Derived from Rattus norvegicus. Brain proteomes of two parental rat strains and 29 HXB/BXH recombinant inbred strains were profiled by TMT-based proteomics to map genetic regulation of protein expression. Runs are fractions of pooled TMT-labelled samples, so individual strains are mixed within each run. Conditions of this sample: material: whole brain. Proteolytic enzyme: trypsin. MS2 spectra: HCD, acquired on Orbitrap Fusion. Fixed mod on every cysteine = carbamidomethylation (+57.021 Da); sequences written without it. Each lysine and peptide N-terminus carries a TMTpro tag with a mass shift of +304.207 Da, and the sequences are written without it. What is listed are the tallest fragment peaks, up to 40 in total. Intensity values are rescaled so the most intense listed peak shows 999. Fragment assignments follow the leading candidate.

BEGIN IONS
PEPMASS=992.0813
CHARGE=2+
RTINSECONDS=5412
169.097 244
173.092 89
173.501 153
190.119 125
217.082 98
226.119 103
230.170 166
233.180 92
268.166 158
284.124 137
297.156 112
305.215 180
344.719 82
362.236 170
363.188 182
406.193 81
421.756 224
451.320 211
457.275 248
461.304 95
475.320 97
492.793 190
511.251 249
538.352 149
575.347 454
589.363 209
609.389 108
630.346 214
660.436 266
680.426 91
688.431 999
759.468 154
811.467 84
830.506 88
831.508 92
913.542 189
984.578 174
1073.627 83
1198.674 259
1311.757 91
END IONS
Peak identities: 451.32 y1 +K, 538.35 y2 +S, 609.39 y3 +A, 680.43 y4 +A, 811.47 y5 +M, 362.24 b1 +G, 475.32 b2 +L, 589.36 b3 +N, 688.43 b4 +V, 759.47 b5 +A, 830.51 b6 +A, 1073.63 b9 +TAA, 913.54 b7-H2O, 984.58 b8-H2O, 660.44 a4, 305.22 intact tag, 831.51 b6 iso1
Putative peptide: GLNVAATAAVMAASK
Est. probability: 0.99
Modified residues: only the fixed ones; Calculated monoisotopic mass: 1982.1480 Da; Error: +0.0 ppm; Backbone bonds with an ion: 12 of 14; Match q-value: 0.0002; Precursor neutral mass: 1982.148 Da